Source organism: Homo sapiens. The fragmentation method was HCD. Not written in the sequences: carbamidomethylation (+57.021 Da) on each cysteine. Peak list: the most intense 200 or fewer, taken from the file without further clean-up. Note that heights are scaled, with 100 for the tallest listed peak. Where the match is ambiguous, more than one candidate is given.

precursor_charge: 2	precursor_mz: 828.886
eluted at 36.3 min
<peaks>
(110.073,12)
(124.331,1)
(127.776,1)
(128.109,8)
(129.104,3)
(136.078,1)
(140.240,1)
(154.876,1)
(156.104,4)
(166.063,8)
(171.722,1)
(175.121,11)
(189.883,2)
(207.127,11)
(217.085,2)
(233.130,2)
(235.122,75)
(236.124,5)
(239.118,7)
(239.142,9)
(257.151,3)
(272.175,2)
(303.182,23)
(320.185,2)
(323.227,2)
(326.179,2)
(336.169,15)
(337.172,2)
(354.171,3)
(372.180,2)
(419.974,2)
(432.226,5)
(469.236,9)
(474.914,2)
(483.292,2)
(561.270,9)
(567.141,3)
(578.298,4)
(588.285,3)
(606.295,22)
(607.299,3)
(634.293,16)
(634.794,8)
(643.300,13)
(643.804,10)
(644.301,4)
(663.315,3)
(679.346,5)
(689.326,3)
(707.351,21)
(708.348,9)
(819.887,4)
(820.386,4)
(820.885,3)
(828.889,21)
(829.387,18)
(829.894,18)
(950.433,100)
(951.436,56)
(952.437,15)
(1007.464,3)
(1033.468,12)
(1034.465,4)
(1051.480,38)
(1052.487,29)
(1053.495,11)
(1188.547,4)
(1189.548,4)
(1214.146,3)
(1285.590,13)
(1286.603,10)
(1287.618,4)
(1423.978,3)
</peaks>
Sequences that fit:
  (ac)-LTDPHTPYEEEQR (confidence 99%)
Mods: acetylation on the N-terminus
Intensity explained: 92%
Source protein: Interleukin-17 receptor A (IL17RA, Q96F46)
Residues: 775-787
Species: Homo sapiens
Measured neutral mass: 1655.757 Da
Residues the ladder does not order: P7-E9
Peak assignments:
175.121: y(1) +R
303.182: y(2) +Q
432.226: y(3) +E
561.270: y(4) +E
950.433: y(7) +PYE
1051.480: y(8) +T
1188.547: y(9) +H
1285.590: y(10) +P
643.300: y(10) 2+
156.104: b(1) +(ac)-L
257.151: b(2) +T
372.180: b(3) +D
469.236: b(4) +P
606.295: b(5) +H
707.351: b(6) +T
1033.468: y(8)-H2O
634.293: y(10)-H2O 2+
239.142: b(2)-H2O
588.285: b(5)-H2O
689.326: b(6)-H2O
128.109: a(1)
578.298: a(5)
679.346: a(6)
819.887: precursor-H2O 2+
828.889: precursor 2+
207.127: PH-CO internal
217.085: TD internal
235.122: PH internal
239.118: HT internal
336.169: PHT internal
110.073: imm. H
136.078: imm. Y
236.124: PH internal M+1
337.172: PHT internal M+1
607.299: b(5) M+1
634.794: y(10)-H2O 2+ M+1
643.804: y(10) 2+ M+1
644.301: y(10) 2+ M+2
708.348: b(6) M+1
820.386: precursor-H2O 2+ M+1
820.885: precursor-H2O 2+ M+2
829.387: precursor 2+ M+1
829.894: precursor 2+ M+2
951.436: y(7) M+1
952.437: y(7) M+2
1034.465: y(8)-H2O M+1
1052.487: y(8) M+1
1053.495: y(8) M+2
1189.548: y(9) M+1
1286.603: y(10) M+1